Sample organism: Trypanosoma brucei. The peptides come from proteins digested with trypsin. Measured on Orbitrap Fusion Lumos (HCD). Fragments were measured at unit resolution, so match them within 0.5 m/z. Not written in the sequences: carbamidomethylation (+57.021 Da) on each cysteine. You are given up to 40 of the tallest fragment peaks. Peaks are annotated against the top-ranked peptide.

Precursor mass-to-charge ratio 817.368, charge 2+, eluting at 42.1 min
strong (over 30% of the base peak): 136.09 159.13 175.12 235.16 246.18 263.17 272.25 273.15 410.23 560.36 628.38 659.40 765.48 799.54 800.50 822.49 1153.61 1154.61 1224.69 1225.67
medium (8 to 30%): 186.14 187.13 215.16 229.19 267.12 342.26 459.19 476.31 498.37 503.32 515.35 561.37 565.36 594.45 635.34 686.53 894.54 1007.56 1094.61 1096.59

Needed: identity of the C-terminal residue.
R, arginine.

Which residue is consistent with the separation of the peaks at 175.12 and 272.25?
Observed 97.13, residue mass 97.05, matched to proline (P).

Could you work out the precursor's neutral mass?
(m/z − 1.00728) × 2 = 1632.721 Da.

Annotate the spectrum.
b10++ at 560.36, y2 at 272.25, a2 at 235.16, b2 at 263.17, y10 at 1153.61, y11 at 1224.69, y1 at 175.12, y10 isotope at 1154.61, y11 isotope at 1225.67, b3 at 410.23, y5 at 628.38, y6 at 765.48, y4 at 515.35, y12++ at 686.53, y7 at 894.54, y9 at 1096.59, y4-NH3 at 498.37

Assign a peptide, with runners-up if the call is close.
DFFAGSDEHLNEPR
How sure: very high

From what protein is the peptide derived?
Small ribosomal subunit protein uS5 C-terminal domain-containing protein (Tb10.70.0530, Q38AX6), residues 351 to 364.

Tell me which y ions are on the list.
y1, y2, y4, y5, y6, y7, y9, y10, y11 and y12.